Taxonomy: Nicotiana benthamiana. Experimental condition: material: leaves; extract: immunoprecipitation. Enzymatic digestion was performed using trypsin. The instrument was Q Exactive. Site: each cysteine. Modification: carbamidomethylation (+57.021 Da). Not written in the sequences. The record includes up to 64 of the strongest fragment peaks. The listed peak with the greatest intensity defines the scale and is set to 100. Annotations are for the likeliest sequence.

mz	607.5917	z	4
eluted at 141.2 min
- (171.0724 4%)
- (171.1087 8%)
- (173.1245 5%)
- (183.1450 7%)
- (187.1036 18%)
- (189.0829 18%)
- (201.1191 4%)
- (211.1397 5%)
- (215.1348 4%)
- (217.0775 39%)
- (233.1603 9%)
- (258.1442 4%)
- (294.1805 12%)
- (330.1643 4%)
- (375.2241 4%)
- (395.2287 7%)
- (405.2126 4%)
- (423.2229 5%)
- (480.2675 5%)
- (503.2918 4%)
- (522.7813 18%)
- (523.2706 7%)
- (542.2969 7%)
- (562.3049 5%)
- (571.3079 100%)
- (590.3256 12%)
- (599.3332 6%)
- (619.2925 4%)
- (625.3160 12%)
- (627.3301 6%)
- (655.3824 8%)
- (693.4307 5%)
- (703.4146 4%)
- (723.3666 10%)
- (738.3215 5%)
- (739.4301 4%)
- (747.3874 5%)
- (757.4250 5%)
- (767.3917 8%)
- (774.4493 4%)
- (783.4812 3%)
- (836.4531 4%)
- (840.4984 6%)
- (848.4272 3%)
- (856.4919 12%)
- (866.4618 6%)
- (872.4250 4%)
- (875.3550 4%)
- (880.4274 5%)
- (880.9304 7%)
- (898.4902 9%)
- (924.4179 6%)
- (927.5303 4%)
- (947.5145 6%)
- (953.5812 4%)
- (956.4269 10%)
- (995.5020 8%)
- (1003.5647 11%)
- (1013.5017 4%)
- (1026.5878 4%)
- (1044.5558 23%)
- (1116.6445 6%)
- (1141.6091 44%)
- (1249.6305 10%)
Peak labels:
- 375.2241: y3 +VEK
- 619.2925: y5 +ED
- 747.3874: y6 +K
- 1044.5558: y9 +PSI
- 522.7813: y9++
- 1141.6091: y10 +P
- 571.3079: y10++
- 898.4902: y16++
- 599.3332: y16+++
- 927.5303: b9
- 1026.5878: b10 +V
- 258.1442: y2-H2O
- 562.3049: y10-H2O++
- 395.2287: internal PPTV
- 542.2969: internal PPTVF
- 655.3824: internal PPTVFI
Candidate sequences:
  GLYGLKPPTVFIPPSIKEDVEK, strong
Modified residues: none
Molecular formula: C115H183N25O32
Calculated monoisotopic mass: 2426.3461 Da
Explained intensity: 42%
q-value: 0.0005
Protein: Ribonuclease Z, chloroplastic (LOC104210754, A0A1U7UZ54)
Neutral mass: 2426.338 Da
Stretches of unproven order: G1-K6, P7-T9, F11-I12, P14-I16, E18-D19, V20-K22